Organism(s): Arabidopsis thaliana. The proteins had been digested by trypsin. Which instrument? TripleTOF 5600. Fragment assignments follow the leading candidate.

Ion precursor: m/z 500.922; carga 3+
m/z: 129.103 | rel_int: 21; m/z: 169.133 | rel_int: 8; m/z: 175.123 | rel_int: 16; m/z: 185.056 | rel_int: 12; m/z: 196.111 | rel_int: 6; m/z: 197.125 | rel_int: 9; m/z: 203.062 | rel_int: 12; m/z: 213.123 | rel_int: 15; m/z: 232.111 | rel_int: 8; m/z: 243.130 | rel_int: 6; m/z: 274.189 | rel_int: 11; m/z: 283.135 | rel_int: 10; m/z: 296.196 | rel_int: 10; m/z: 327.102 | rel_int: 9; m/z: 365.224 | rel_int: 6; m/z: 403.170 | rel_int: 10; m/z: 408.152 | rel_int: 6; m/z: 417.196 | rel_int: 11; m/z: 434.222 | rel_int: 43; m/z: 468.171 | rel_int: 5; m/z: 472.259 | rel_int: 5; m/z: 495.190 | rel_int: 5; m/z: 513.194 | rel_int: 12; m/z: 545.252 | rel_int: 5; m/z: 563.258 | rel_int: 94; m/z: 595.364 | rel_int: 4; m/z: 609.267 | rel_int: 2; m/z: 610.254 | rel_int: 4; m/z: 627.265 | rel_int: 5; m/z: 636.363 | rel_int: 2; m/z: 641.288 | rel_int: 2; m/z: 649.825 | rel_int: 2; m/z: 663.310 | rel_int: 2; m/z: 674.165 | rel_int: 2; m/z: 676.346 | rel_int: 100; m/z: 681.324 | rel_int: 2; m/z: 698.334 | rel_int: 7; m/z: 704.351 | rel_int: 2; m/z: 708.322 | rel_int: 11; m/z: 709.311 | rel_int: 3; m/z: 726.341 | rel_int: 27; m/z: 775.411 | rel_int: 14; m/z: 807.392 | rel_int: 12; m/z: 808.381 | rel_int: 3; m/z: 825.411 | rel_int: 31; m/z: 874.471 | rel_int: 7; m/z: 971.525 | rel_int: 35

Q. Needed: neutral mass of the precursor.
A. 1499.744 Da [(m/z − 1.00728) × 3].

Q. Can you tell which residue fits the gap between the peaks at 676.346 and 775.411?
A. The gap amounts to 99.065; the matching residue is valine (V) at residue mass 99.068.

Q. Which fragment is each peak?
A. 274.189 (y2 +VR); 434.222 (y3 +C(cam)); 563.258 (y4 +E); 676.346 (y5 +L); 775.411 (y6 +V); 874.471 (y7 +V); 971.525 (y8 +P); 627.265 (b6); 726.341 (b7 +V); 825.411 (b8 +V); 417.196 (y3-NH3); 545.252 (y4-H2O); 513.194 (b5-NH3); 609.267 (b6-H2O); 610.254 (b6-NH3); 708.322 (b7-H2O); 709.311 (b7-NH3); 807.392 (b8-H2O); 808.381 (b8-NH3); 203.062 (a2); 296.196 (internal-PVV)

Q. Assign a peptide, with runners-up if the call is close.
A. DDNGKPVVLEC(cam)VR
Confidence: 99%
Alternatives: none in contention

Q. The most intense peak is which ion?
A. You are looking at y5 at m/z 676.346, which corresponds to the last 5 residues (LECVR), charge 1+.